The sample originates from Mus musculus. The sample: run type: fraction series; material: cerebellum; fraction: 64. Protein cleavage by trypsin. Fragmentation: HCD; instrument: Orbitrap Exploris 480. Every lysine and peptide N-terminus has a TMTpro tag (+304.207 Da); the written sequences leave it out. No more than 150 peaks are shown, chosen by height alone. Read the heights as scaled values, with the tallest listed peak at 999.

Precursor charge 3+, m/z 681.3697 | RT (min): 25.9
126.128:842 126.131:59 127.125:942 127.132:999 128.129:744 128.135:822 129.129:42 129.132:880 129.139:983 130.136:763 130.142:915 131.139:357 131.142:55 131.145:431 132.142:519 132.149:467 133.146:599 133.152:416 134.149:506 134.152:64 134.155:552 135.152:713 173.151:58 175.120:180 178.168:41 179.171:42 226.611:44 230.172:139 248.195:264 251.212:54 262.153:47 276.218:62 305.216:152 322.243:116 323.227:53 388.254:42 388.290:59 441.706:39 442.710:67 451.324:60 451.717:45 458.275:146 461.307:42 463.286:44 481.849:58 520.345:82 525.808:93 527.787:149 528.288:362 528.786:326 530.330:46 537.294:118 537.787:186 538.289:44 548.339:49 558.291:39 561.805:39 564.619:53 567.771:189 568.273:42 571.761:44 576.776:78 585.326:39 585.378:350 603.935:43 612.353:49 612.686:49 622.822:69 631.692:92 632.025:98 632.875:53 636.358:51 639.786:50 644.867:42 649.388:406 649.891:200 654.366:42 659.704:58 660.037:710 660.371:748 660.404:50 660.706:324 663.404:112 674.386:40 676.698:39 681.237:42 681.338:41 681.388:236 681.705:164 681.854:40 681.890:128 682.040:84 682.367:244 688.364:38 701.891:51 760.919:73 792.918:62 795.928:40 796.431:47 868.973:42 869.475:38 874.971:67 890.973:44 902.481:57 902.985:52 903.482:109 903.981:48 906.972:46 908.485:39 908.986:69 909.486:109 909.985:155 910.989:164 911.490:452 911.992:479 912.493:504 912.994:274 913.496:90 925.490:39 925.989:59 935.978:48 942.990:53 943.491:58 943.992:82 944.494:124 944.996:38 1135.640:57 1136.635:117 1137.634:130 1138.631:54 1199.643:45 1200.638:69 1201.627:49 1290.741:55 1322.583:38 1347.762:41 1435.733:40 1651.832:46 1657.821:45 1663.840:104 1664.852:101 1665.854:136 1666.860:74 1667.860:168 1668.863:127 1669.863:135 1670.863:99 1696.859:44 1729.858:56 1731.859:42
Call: M[Oxidation]ENGPSESKPVSR
Confidence: 90%
Monoisotopic mass: 2041.0759 Da
Precursor error: +5.5 ppm
Matched intensity: 58%
Cleavages seen: 6 of 12
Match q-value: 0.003
From protein: DmX-like protein 2 (Dmxl2, Q8BPN8)
Protein's organism: Mus musculus
Neutral mass: 2041.087 Da
Peak identities:
tag reporter 127.132
tag reporter 129.139
tag reporter 127.125
tag reporter 130.142
tag reporter 129.132
tag reporter 126.128
tag reporter 128.135
tag reporter 130.136
prec-CH4SO(3+) 13C 660.371
tag reporter 128.129
tag reporter 135.152
prec-CH4SO(3+) 660.037
tag reporter 133.146
tag reporter 134.155
tag reporter 132.142
tag reporter 134.149
tag reporter 132.149
tag reporter 131.145
tag reporter 133.152
tag reporter 131.139
prec-CH4SO(3+) 13C2 660.706
y1 175.120
cleaved tag 305.216
y4 458.275
tag reporter 134.152
b9(2+) 792.918
b12-NH3(2+) 925.989
tag reporter 126.131
tag reporter 131.142
y9 1290.741
y2 262.153
y12(2+) 13C 796.431
b11(2+) 890.973
tag reporter 129.129
y10 1347.762
y10(2+) 674.386
y12(2+) 795.928
b12-H2O(2+) 925.490
b4-CH4SO 688.364